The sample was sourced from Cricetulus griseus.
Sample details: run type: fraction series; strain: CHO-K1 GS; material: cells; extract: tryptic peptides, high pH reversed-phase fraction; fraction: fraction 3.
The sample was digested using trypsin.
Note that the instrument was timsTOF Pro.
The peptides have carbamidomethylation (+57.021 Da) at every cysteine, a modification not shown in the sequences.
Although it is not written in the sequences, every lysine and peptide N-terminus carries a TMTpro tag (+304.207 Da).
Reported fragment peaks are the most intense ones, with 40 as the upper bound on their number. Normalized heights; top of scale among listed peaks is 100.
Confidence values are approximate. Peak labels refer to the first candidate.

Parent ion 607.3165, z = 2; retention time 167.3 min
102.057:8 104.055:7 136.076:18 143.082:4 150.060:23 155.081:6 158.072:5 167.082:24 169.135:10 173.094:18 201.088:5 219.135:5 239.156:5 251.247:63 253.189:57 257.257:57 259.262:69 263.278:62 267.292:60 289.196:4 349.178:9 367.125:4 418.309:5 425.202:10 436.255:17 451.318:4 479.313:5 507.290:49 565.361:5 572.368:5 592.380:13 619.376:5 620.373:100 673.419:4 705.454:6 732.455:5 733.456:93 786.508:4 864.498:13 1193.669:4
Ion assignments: 150.06 y_1 +M, 436.26 b_1 +M, 507.29 b_2 +A, 620.37 b_3 +L, 733.46 b_4 +L, 864.50 b_5 +M, 592.38 a_3, 104.06 Imm-M
Suggested sequence: MALLMAEM
Assignment confidence: 0.99
Modified residues: only the fixed ones
Monoisotopic mass: 1212.6241 Da
Precursor mass error: -4.7 ppm
Bond coverage: 6 of 7
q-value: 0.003
Precursor neutral mass: 1212.618 Da
Cleavage: one end was not made by the enzyme